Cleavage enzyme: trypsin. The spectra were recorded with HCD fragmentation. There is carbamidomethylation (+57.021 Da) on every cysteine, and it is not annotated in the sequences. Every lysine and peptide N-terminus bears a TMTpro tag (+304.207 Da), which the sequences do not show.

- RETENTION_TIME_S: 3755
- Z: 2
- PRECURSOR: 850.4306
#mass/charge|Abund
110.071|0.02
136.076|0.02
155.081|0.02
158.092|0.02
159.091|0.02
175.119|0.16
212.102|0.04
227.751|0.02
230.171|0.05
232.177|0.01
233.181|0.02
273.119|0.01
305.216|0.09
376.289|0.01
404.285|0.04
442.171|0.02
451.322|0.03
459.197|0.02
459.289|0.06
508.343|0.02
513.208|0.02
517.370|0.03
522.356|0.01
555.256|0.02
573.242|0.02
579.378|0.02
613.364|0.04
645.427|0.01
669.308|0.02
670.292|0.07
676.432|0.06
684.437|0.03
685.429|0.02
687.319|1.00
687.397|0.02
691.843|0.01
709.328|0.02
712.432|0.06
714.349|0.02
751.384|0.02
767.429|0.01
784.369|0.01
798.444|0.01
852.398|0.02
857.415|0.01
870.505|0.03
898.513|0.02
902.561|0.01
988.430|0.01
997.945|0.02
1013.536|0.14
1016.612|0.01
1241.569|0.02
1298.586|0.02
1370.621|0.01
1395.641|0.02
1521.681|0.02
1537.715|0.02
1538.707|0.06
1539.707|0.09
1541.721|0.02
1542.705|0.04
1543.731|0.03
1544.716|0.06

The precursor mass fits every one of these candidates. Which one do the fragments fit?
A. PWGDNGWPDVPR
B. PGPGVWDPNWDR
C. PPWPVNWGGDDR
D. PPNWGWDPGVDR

Candidate B. Tally of matched b and y ions: 2 for A, 10 for B, 2 for C and 3 for D.

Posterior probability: 0.99
Peak identities: 687.319 [y5] | 175.119 [y1] | 1013.536 [b7] | 305.216 [whole tag] | 670.292 [y5-NH3] | 459.289 [b2] | 712.432 [b5] | 212.102 [int. PN] | 613.364 [b4] | 684.437 [a5] | 513.208 [int. WDPN] | 1241.569 [y10] | 459.197 [y3-NH3] | 669.308 [y5-H2O] | 155.081 [int. GP] | 1298.586 [y11] | 898.513 [b6] | 158.092 [y1-NH3] | 555.256 [int. PGVWD] | 159.091 [imm W] | 573.242 [y4-NH3] | 273.119 [y2-NH3] | 988.430 [y7]